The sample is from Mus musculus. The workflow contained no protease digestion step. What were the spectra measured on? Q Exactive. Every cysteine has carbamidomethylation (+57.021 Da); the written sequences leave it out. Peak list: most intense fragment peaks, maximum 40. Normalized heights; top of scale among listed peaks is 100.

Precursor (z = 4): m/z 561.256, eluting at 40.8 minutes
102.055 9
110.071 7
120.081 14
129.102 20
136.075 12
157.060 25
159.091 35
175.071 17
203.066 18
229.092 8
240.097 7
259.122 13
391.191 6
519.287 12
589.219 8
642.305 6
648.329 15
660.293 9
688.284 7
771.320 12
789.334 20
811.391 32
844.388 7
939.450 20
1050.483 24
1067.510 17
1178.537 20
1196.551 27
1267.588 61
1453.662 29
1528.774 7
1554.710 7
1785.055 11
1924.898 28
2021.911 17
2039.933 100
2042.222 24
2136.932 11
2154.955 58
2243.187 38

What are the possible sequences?
SDDDRVTWAEQQYEKERS
Certainty: near certain
Close rivals: nothing close

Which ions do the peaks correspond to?
y3: 391.191
y4: 519.287
y5: 648.329
y6: 811.391
y7: 939.450
y8: 1067.510
y9: 1196.551
y10: 1267.588
y11: 1453.662
y12: 1554.710
y15: 1924.898
y15^3+: 642.305
y16: 2039.933
y17: 2154.955
b2: 203.066
b5: 589.219
b6: 688.284
b7: 789.334
b17: 2136.932
y8-17: 1050.483
y9-18: 1178.537
y16-18: 2021.911
b7-18: 771.320
a2: 175.071
a6: 660.293
immonium E: 102.055
immonium Y: 136.075
immonium W: 159.091

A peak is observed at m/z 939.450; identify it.
m/z 939.450 is identified as y7, representing the last 7 residues (QYEKERS), charge 1+.

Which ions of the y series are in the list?
y3, y4, y5, y6, y7, y8, y9, y10, y11, y12, y15, y16 and y17.

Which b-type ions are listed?
b2, b5, b6, b7 and b17.

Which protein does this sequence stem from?
Neuroendocrine convertase 1 (Pcsk1, P63239), residues 91 to 108 (other genes whose proteins hold it: 1).